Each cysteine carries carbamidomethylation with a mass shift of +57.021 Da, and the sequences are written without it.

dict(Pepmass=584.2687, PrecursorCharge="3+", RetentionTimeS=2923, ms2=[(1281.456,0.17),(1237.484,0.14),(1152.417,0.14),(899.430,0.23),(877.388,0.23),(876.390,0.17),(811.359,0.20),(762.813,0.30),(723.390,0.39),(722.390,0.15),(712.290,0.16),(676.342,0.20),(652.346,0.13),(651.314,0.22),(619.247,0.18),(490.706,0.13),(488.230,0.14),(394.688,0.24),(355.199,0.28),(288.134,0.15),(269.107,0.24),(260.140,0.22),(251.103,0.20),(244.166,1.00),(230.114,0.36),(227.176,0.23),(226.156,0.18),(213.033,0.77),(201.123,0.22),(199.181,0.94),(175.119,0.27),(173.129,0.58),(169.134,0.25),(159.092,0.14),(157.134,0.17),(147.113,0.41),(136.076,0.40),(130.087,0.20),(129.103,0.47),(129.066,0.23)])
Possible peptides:
1. IITWCEHHADDEPK (99%)
Modifications: only the fixed ones | Chemical formula: C76H111N21O25S | Precursor mass error: +3.5 ppm | Share of listed intensity explained: 44% | Bond coverage: 7 of 13 | Precursor neutral mass: 1749.784 Da | Order not fixed by the main ion series: C5-H7, H8-D10, D11-E12
Identified fragments: y2 at 244.17, a2 at 199.18, y1-H2O at 129.10, y1 at 147.11, y12 2+ at 762.81, y3-H2O at 355.20, b2 at 227.18, y7 at 811.36, y1-NH3 at 130.09, y10 2+ at 619.25, y2-H2O at 226.16, y11 2+ at 712.29, immonium W at 159.09, y10 at 1237.48, y4 at 488.23

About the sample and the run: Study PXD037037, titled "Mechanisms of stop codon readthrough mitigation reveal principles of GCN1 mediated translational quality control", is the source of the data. Species in the dataset: Caenorhabditis elegans and Homo sapiens. Proteins were subjected to digestion with trypsin. Instrument used: Q Exactive HF. Fragmentation used: HCD.